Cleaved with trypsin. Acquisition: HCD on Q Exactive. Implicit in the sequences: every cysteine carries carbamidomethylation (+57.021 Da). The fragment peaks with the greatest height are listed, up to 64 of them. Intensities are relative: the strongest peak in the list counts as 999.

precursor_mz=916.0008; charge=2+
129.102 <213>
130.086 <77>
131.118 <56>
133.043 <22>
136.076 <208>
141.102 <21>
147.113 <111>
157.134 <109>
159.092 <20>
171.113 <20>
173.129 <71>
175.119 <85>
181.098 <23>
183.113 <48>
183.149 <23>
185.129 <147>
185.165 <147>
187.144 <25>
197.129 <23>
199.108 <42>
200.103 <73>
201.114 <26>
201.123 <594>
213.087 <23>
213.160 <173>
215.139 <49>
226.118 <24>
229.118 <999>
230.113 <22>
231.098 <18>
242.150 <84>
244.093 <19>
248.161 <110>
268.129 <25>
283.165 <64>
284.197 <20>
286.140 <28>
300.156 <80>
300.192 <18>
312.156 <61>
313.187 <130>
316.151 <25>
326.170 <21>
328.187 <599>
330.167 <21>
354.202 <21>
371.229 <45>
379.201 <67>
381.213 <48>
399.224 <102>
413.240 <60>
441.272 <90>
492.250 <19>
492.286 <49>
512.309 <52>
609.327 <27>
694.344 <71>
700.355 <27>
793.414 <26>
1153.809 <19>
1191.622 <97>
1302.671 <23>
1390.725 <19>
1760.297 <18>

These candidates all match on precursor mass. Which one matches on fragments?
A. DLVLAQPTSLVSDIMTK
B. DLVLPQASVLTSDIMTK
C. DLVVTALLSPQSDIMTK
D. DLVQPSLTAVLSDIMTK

Candidate A: DLVLAQPTSLVSDIMTK.

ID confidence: 99%
Labelled peaks:
- b2, 229.118
- b3, 328.187
- a2, 201.123
- y1-H2O, 129.102
- internal LV, 213.160
- internal LV-CO, 185.165
- internal LA, 185.129
- internal LAQ, 313.187
- y1, 147.113
- y2, 248.161
- internal LA-CO, 157.134
- internal PTSL, 399.224
- y11, 1191.622
- b4, 441.272
- y1-NH3, 130.086
- internal AQ, 200.103
- y6, 694.344
- y3, 379.201
- b5, 512.309
- y4, 492.286
- internal PT, 199.108
- internal PTS, 286.140
- y7, 793.414
- internal PTS-H2O, 268.129
- internal SDI, 316.151
- internal QP, 226.118
- internal PT-H2O, 181.098
- y12-NH3, 1302.671
- internal VLA, 284.197
- internal PT-CO, 171.113
- y13, 1390.725
- a3, 300.192